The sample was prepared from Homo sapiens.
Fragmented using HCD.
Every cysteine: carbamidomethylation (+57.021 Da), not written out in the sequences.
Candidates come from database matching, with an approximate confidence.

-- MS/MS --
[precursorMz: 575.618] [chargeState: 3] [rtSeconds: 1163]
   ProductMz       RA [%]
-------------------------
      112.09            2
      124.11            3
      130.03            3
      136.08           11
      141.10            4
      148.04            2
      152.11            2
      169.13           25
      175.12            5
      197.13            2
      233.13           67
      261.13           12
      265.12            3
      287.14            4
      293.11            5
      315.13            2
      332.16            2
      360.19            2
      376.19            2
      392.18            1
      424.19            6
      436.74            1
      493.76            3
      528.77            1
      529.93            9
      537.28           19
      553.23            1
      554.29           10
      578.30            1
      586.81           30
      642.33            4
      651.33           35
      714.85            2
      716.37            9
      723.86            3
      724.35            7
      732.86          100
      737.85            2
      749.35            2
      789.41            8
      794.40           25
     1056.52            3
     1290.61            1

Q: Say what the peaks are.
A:
- 112.09: immonium R-NH3
- 136.08: immonium Y
- 175.12: y1
- 197.13: b2-CH4SO
- 233.13: a2
- 261.13: b2
- 265.12: internal-YE-CO
- 293.11: internal-YE
- 360.19: b3-CH4SO
- 376.19: y3
- 392.18: internal-YEV
- 424.19: b3
- 436.74: y8^2+
- 493.76: y9^2+
- 528.77: y10-NH3^2+
- 537.28: y10^2+
- 553.23: b4
- 554.29: precursor-CH4SO^3+
- 578.30: y11-NH3^2+
- 586.81: y11^2+
- 642.33: y12-H2O^2+
- 651.33: y12^2+
- 716.37: y7
- 723.86: y13-H2O^2+
- 724.35: y13-NH3^2+
- 732.86: y13^2+
- 789.41: y14^2+
- 1056.52: y10-NH3

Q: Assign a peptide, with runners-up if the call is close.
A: M(ox)IYEVSNRPSGVSNR
Match confidence: secure, 99%
Other contenders: none